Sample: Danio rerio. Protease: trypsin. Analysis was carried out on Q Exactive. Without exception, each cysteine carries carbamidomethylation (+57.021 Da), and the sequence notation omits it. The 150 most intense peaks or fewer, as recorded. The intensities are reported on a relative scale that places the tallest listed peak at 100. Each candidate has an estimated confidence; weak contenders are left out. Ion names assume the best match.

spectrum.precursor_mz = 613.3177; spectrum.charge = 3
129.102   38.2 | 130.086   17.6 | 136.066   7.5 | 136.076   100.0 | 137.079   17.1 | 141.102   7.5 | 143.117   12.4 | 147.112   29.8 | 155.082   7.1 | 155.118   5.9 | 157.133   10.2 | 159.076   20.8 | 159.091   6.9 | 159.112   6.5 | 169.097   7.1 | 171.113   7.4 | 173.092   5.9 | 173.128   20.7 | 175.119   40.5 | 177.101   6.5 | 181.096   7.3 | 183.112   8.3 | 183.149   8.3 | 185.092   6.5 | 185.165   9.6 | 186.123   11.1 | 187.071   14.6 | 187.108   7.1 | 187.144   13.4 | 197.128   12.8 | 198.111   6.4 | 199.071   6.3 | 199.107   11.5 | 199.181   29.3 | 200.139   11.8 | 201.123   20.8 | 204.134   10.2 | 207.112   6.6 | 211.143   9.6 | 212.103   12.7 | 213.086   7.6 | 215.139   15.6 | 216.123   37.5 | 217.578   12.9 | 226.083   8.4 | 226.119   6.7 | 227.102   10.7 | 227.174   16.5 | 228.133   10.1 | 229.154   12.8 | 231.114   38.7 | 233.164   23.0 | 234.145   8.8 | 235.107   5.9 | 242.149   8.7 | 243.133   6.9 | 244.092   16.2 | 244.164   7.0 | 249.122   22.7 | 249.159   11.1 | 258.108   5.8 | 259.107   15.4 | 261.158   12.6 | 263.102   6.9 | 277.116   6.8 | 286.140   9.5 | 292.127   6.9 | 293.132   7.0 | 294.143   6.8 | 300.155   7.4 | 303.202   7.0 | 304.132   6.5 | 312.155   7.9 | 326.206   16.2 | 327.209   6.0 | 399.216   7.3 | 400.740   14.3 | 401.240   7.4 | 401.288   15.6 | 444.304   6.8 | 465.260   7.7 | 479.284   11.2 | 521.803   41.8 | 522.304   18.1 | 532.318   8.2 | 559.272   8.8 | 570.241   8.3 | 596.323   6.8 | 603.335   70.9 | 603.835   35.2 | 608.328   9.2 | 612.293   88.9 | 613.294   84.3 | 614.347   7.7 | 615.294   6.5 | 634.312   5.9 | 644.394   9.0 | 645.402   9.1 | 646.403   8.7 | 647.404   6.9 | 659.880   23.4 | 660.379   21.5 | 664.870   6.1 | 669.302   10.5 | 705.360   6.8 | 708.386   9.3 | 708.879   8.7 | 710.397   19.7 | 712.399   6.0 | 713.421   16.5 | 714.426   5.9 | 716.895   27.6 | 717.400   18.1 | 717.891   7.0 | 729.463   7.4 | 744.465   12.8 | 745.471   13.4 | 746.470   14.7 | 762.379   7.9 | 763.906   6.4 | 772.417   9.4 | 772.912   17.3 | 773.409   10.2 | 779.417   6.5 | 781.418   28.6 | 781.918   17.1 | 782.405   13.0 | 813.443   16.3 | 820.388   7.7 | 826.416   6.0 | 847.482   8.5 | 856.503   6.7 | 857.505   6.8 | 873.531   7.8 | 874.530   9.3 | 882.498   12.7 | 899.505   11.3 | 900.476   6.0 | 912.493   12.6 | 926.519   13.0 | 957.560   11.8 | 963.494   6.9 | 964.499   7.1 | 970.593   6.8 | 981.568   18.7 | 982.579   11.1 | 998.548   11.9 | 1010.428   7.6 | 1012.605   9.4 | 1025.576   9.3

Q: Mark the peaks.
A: 136.076 immonium Y, 137.079 immonium Y iso1, 175.119 y1, 249.122 a2, 259.107 b2-H2O, 277.116 b2, 400.740 y6^2, 401.240 y6^2 iso1, 444.304 y3, 465.260 y7^2, 521.803 y8^2, 522.304 y8^2 iso1, 603.335 y9^2, 603.835 y9^2 iso1, 659.880 y10^2, 660.379 y10^2 iso1, 708.386 y11-NH3^2, 716.895 y11^2, 717.400 y11^2 iso1, 772.417 y12-H2O^2, 772.912 y12-NH3^2, 773.409 y12-NH3^2 iso1, 781.418 y12^2, 781.918 y12^2 iso1, 912.493 y7-NH3, 1025.576 y8-NH3

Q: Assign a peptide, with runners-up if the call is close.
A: EFENLYIENLELRR
Reliability: confident

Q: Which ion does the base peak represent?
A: m/z 136.076 is identified as immonium Y, representing the immonium ion of tyrosine.